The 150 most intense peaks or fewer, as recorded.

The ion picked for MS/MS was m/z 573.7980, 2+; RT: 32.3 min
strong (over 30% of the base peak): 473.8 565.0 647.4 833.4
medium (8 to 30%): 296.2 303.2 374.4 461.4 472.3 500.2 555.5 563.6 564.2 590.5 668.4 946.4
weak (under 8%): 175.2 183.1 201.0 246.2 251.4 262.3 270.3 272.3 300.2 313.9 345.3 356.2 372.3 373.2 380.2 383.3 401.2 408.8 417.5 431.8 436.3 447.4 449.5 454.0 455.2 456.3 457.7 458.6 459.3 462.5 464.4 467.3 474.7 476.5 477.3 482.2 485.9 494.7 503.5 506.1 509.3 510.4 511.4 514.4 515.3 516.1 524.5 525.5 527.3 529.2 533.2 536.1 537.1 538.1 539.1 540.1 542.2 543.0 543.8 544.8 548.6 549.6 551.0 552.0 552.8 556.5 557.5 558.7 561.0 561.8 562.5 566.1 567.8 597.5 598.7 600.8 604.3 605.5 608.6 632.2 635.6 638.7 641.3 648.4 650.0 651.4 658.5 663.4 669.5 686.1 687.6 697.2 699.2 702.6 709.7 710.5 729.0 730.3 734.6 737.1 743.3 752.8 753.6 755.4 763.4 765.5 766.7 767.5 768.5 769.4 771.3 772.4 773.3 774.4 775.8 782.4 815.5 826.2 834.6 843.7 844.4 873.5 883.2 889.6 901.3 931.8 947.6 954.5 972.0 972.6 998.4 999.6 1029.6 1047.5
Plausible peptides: {"VTIWGESAGAR": 0.99}
PTMs: none
Calculated monoisotopic mass: 1145.5829 Da
Backbone bonds with an ion: 10 of 10
Measured neutral mass: 1145.581 Da
Residues whose order the peaks leave open: none
Ions assigned: y8 = 833.4 | y7 = 647.4 | y9(2+) = 473.8 | prec-H2O(2+) = 565.0 | y9 = 946.4 | b4 = 500.2 | y6 = 590.5 | y3 = 303.2 | y5 = 461.4 | y4 = 374.4 | a4 = 472.3 | b6-H2O = 668.4 | b3-H2O = 296.2 | b8 = 844.4 | b5 = 557.5 | b4-H2O = 482.2 | b2 = 201.0 | y8+i = 834.6 | y7+i = 648.4 | a9 = 873.5 | b10 = 972.6 | y10-H2O = 1029.6 | y10 = 1047.5 | b6-H2O+i = 669.5 | y2 = 246.2 | b2-H2O = 183.1 | b10-H2O = 954.5 | y9+i = 947.6 | y5+i = 462.5

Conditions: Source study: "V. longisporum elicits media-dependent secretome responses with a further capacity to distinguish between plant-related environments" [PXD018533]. The sample analysed here came from Verticillium longisporum. The sample: strain: Vl43; material: culture supernatant (exoproteome); medium: simulated xylem medium; time: 4 days in test medium after 4 days pre-culture. Digestion was done with trypsin. The instrument in this experiment was LTQ Orbitrap Velos; ions were fragmented by CID. MS2 resolution: low (0.5 m/z tolerance).